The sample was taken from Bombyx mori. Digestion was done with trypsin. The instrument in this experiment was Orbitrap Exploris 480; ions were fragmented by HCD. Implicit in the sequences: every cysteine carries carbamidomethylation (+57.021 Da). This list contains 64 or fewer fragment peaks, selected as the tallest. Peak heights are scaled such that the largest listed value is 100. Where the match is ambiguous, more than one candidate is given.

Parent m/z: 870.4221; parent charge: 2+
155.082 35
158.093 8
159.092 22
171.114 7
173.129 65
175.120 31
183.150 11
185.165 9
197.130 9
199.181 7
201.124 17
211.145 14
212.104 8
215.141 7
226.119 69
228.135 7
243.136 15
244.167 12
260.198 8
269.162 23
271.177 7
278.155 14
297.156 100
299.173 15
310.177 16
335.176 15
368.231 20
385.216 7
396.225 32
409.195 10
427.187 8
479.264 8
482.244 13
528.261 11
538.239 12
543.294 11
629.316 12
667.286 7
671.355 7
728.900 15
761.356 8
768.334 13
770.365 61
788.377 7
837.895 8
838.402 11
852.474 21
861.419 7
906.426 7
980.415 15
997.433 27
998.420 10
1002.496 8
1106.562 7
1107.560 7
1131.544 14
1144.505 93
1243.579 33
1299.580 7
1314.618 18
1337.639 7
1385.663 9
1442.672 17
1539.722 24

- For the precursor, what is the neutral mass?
  First m/z − 1.00728, then × 2: 1738.830 Da.

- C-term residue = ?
  Residue: lysine (K).

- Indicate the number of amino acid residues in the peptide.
  16 residues in total.

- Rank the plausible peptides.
  TVPGAAVFQTTEEMMK - almost certain, 99%

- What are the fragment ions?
  278.16 y2; 409.20 y3; 538.24 y4; 667.29 y5; 768.33 y6; 997.43 y8; 1144.51 y9; 1243.58 y10; 1314.62 y11; 1385.66 y12; 1442.67 y13; 1539.72 y14; 770.37 y14^2+; 201.12 b2; 980.42 y8-17; 761.36 y14-18^2+; 479.26 b6-18; 173.13 a2; 861.42 precursor-18^2+; 226.12 int(PGA); 297.16 int(PGAA); 299.17 int(GAAV); 396.23 int(PGAAV); 543.29 int(PGAAVF)

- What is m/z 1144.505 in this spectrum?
  m/z 1144.505 corresponds to y9, i.e. the last 9 residues (FQTTEEMMK), charge 1+.

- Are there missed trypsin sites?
  There are none.

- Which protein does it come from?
  Thrombospondin-like N-terminal domain-containing protein (A0A8R2DNN2), residues 886 to 901; the same sequence is also encoded elsewhere (other genes: 7).

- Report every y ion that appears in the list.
  y2, y3, y4, y5, y6, y8, y9, y10, y11, y12, y13 and y14.